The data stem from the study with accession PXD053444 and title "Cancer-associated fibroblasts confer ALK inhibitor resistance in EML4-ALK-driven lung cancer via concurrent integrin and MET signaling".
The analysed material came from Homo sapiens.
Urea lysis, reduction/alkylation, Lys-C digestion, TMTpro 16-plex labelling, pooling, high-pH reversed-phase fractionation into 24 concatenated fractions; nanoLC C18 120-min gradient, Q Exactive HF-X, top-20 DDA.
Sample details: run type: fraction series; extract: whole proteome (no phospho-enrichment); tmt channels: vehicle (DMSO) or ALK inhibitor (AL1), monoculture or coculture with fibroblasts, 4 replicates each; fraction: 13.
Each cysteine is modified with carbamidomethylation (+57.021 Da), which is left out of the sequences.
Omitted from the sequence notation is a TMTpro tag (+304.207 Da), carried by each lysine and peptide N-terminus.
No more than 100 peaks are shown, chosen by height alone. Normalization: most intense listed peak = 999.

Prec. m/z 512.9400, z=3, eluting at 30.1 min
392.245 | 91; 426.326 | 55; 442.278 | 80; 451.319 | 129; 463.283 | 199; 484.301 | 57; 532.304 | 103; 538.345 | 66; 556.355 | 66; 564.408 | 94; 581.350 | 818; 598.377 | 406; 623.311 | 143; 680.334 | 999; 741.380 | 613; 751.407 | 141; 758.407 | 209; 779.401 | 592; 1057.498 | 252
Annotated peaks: y5 (598.38) | y6 +C (758.41) | b1 +S (392.25) | b2 +A (463.28) | b3 +C (623.31) | b4 +G (680.33) | b5 +V (779.40) | y4-17 (484.30) | y5-17 (581.35) | y6-17 (741.38) | y9-17 (1057.50) | a5 (751.41)
Peptide: SACGVCPGRLR
P(correct): 99%
Precursor error: -0.2 ppm; Cleavages seen: 6 of 10; Protein's organism: Homo sapiens; Observed mass: 1535.798 Da